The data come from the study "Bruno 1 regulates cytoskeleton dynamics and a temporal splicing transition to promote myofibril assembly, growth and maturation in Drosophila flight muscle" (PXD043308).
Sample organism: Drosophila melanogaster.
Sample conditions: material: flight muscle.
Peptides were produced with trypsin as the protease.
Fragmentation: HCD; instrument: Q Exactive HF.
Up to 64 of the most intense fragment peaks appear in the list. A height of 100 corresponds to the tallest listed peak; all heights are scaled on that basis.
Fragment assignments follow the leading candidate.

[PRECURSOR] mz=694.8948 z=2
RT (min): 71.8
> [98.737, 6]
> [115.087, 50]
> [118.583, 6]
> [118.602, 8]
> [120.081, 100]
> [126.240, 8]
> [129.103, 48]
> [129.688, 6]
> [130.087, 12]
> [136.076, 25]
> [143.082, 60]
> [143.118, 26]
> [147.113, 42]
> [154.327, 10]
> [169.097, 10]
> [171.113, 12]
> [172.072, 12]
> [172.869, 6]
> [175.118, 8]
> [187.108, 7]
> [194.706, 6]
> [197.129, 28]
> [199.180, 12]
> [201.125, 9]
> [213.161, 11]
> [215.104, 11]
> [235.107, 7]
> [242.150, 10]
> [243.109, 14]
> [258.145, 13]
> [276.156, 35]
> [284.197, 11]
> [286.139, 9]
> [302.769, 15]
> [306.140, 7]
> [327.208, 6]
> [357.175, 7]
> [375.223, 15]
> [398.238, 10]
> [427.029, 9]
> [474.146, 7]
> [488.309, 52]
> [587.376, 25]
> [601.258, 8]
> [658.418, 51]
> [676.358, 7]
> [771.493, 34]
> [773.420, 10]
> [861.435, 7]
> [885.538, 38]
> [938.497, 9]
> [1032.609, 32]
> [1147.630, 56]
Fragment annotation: y1 +K 147.11, y2 +E 276.16, y3 +V 375.22, y4 +L 488.31, y5 +V 587.38, y6 +A 658.42, y7 +L 771.49, y8 +N 885.54, y9 +F 1032.61, y10 +D 1147.63, b2 +AA 143.08, b3 +V 242.15, b4 +D 357.18, y1-18 129.10, y1-17 130.09, y2-18 258.15, b6-17 601.26, a2 115.09, int. AV-28 143.12, int. AV 171.11, int. VD-28 187.11, int. VL 213.16, int. VD 215.10, int. LAV 284.20, int. AVD 286.14, int. NLAV 398.24, immonium F 120.08
Shortlist:
1. AAVDFNLAVLVEK [secure, 99%]
Modifications: none; Calculated mass: 1387.7711 Da; Mass error: +2.8 ppm; Bond coverage: 11 of 12; Protein's organism: Drosophila melanogaster; Stretches of unproven order: none